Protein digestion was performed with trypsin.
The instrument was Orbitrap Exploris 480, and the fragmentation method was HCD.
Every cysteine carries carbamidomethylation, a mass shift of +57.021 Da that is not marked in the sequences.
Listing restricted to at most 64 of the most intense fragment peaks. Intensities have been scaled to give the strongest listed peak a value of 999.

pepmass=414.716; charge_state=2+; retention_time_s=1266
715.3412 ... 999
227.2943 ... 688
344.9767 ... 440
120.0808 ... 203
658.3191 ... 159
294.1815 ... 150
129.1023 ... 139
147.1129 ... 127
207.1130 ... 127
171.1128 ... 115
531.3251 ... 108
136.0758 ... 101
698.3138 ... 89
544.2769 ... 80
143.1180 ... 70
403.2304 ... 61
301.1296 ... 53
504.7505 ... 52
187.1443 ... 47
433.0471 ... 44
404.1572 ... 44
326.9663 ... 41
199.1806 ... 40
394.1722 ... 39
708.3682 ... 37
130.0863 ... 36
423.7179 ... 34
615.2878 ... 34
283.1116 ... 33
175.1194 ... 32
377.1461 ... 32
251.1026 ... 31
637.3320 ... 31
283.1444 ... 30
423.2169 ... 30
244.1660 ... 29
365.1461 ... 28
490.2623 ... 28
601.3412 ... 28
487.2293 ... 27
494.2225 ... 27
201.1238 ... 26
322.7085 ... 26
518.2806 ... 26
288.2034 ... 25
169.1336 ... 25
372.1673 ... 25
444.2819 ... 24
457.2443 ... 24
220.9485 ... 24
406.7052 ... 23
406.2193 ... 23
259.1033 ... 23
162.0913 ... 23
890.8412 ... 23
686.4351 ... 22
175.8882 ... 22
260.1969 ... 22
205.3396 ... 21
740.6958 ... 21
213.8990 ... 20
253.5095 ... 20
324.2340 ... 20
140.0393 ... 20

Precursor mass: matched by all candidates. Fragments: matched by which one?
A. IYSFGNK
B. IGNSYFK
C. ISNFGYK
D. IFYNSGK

B = IGNSYFK. Counting the matched b and y ions gives 2 for A, 7 for B, 3 for C and 2 for D.

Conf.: very strong, 99%
Annotated peaks:
120.0808: imm. F
129.1023: y1-H2O
130.0863: y1-NH3
136.0758: imm. Y
143.1180: a2
147.1129: y1
171.1128: b2
251.1026: int(SY)
259.1033: int(GNS)
294.1815: y2
365.1461: int(NSY)
457.2443: y3
544.2769: y4
658.3191: y5
698.3138: y6-NH3
715.3412: y6